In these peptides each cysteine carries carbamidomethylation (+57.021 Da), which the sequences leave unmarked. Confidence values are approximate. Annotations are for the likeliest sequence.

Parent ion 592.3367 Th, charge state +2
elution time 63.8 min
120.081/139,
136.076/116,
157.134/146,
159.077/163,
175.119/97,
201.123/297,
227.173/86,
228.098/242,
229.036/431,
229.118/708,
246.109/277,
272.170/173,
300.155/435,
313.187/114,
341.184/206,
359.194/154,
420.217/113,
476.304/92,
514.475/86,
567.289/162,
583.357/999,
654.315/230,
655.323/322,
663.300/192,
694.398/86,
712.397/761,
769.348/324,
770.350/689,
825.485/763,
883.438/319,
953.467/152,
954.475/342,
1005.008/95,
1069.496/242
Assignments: 159.077 b2, 175.119 y1, 201.123 SL internal, 228.098 b3-H2O, 246.109 b3, 272.170 y2, 341.184 b4-H2O, 359.194 b4, 583.357 y5, 712.397 y6, 825.485 y7
Top candidate: TGSLIEPTIPR
Probability: 99%
PTMs: none
Chemical formula: C52H90N14O17
Theoretical neutral mass: 1182.6608 Da
Precursor error: -1.7 ppm
Explained intensity: 42%
Cleavages seen: 7 of 10
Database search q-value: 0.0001
Species: Homo sapiens
Neutral mass: 1182.659 Da
Order not shown by the fragments: T1-G2, P7-I9
Probably mixed in: LDALDSFGSTR, 2+, precursor 591.29. Ions: 229.118 b2, 300.155 b3, 567.289 y5, 769.348 y7, 953.467 y9

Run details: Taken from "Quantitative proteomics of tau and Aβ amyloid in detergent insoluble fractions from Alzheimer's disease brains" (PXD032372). The sample originates from Homo sapiens. Conditions of this sample: material: frontal cortex; clinical group: Alzheimer's disease. The digestion used trypsin. Fragmentation: HCD; instrument: Orbitrap Eclipse.